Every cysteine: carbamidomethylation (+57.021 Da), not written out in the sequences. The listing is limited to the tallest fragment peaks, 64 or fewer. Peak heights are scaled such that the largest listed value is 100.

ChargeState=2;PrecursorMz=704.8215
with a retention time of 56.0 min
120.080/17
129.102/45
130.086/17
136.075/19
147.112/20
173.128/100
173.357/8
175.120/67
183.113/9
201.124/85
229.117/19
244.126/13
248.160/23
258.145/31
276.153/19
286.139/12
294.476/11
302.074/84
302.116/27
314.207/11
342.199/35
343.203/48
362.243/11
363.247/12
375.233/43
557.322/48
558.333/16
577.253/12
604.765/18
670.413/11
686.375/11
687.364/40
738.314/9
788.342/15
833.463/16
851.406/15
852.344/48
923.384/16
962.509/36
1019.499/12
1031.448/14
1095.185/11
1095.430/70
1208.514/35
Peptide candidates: {"SIIGDAGAM[+15.9949]GGNDSK": "good"}
Monoisotopic mass: 1407.6300 Da; Share of listed intensity explained: 40%; Backbone bonds with an ion: 6 of 14; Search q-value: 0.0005; From protein: Proline--tRNA ligase (proS, A0A3Q8C9P8); Taxon: Liquorilactobacillus hordei; Stretches of unproven order: S1-I2, G4-D5, G7-M9, G10-S14
Annotation:
129.10: y1-H2O+
130.09: y1-NH3+
147.11: y1+
173.13: a2+
183.11: b2-H2O+
201.12: b2+
286.14: IGD internal
314.21: b3+
577.25: y6+
604.77: y13++
852.34: y9+
923.38: y10+
1095.43: y12+
1208.51: y13+
Probably mixed in: TTDKEYLPAIEK (2+), giving y2+ 276.15, y5+ 557.32, y6+ 670.41, b7+ 851.41, y8+ 962.51, b9+ 1019.50

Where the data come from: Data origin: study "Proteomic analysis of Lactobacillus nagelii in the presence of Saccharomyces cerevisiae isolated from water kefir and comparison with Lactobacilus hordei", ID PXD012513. Experimental condition: organism: Liquorilactobacillus hordei; strain: TMW 1.1822; material: whole culture cells; treatment: none (single culture); time: 10 hour; medium: water kefir medium. The sample was digested using trypsin. MS instrument: Q Exactive HF | fragmentation: HCD.